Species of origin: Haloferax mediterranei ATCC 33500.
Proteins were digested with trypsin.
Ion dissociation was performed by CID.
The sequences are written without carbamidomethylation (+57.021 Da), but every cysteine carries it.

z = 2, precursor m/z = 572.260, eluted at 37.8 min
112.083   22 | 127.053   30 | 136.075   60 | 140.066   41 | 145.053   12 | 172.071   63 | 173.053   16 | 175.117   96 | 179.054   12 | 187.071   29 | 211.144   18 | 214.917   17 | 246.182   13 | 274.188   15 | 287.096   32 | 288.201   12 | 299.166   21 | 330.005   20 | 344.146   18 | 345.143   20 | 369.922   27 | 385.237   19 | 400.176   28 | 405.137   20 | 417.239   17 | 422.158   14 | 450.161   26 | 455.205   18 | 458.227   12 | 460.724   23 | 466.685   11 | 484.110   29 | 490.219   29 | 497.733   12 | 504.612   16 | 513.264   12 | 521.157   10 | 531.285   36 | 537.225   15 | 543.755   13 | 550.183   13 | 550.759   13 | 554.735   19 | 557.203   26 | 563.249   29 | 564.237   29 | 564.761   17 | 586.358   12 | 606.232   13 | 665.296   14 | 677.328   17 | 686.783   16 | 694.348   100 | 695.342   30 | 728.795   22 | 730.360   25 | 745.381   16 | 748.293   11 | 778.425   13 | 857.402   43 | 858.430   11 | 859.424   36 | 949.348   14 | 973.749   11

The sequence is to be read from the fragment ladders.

The precursor has m/z 572.260 and charge 2+, which gives a neutral mass of 1142.505 Da.

In the y series, reading runs from the C-terminus and begins at water plus a proton (19.018):
y1 175.117: +156.099 = R
y2 288.201: +113.084 = L/I
y3 417.239: +129.038 = E
y4 531.285: +114.046 = N
y5 694.348: +163.063 = Y
y6 857.402: +163.054 = Y
End of the y ladder to MH+: 286.11 = a gap, not read here

Stepping through the b ions from the N-terminus, beginning from a proton (1.007):
b2 172.071: +171.064 = a gap consistent with G + N
b3 287.096: +115.025 = D
b4 450.161: +163.065 = Y

These singly charged ions give only part of the sequence: (171.064 Da)DYYNELR. Mass does not tell L from I, so L stands for either.

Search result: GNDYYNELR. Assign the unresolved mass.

- GN: calculated 171.064, observed 171.064
Its calculated mass is 1142.499 Da, and the precursor gives 1142.505.

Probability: 99%
Peak labels: 136.075 is imm(Y) | 172.071 is b2 | 175.117 is y1 | 287.096 is b3 | 288.201 is y2 | 417.239 is y3 | 450.161 is b4 | 513.264 is y4-H2O | 531.285 is y4 | 563.249 is prec-H2O(2+) | 677.328 is y5-NH3 | 694.348 is y5 | 857.402 is y6